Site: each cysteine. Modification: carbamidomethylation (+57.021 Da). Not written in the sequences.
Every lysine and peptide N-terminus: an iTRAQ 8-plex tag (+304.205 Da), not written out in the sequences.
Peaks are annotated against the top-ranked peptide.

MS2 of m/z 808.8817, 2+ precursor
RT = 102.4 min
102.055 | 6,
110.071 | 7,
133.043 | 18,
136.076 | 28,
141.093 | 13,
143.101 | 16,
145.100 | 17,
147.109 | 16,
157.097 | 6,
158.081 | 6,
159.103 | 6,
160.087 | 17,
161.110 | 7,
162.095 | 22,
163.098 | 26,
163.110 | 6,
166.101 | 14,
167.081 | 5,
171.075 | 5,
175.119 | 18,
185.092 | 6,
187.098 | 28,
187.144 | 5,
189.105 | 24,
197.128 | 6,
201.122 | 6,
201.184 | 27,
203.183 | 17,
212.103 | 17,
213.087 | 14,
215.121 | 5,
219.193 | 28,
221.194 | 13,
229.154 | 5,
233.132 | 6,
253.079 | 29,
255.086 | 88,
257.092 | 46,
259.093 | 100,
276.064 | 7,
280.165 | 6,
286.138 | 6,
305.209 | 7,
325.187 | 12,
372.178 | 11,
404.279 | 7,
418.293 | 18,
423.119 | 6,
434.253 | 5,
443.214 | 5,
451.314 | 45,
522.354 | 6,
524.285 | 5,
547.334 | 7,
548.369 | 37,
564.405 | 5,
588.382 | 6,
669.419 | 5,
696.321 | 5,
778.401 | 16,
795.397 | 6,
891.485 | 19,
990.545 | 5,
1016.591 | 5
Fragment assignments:
- y3 +CDE, 423.12
- b1 +E, 434.25
- b2 +I, 547.33
- b4 +CA, 778.40
- b5 +L, 891.49
- b6 +V, 990.55
- Imm-E, 102.06
- Imm-C(cam), 133.04
- whole tag, 305.21
Peptide call: EICALVGFCDE, 0.80 or anything else, 0.20
Neutral mass: 1615.749 Da

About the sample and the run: Sample species: Homo sapiens. The study looks for proteins that differ in uterosacral ligament connective tissue between women with pelvic organ prolapse and control women. Tissue from four prolapse patients and four controls was labelled with iTRAQ, and the labelled samples were pooled and analysed together; candidates were checked by western blot. Conditions of this sample: material: uterosacral ligament connective tissue. enzyme=trypsin. MS instrument: Q Exactive.